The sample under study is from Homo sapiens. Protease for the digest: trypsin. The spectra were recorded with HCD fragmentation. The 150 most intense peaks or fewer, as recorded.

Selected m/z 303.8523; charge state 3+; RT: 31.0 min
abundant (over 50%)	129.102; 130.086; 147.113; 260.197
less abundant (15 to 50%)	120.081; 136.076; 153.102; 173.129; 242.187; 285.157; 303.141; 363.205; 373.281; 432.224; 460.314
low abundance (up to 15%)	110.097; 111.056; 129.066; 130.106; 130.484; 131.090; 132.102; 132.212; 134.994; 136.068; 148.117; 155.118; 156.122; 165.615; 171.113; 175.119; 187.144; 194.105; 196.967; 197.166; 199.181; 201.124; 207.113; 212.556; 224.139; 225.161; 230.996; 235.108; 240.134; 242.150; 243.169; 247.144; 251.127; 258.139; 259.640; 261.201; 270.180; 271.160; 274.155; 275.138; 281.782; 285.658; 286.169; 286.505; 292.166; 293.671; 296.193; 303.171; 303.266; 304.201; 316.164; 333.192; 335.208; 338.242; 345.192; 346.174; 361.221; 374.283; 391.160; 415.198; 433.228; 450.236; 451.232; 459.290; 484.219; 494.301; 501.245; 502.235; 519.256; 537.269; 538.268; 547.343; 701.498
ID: KYASSLLK (0.99)
Monoisotopic mass: 908.5331 Da
Cleavages seen: 6 of 7
Precursor neutral mass: 908.535 Da
Residues whose order the peaks leave open: K1-Y2
Annotated peaks:
- 260.20: y2
- 129.10: y1-H2O
- 147.11: y1
- 130.09: y1-NH3
- 432.22: b4-H2O
- 373.28: y3
- 136.08: immonium Y
- 460.31: y4
- 363.21: b3
- 173.13: internal-SL-CO
- 242.19: y2-H2O
- 433.23: b4-H2O isotope
- 519.26: b5-H2O
- 201.12: internal-SL
- 292.17: b2
- 275.14: b2-NH3
- 537.27: b5
- 261.20: y2 isotope
- 345.19: b3-H2O
- 274.16: b2-H2O
- 346.17: b3-NH3
- 130.11: y1-H2O isotope
- 335.21: a3
- 450.24: b4
- 148.12: y1 isotope
- 235.11: internal-YA
- 207.11: internal-YA-CO
- 374.28: y3 isotope
- 538.27: b5 isotope
- 243.17: y2-NH3
- 187.14: y3++
- 547.34: y5
- 131.09: y1-NH3 isotope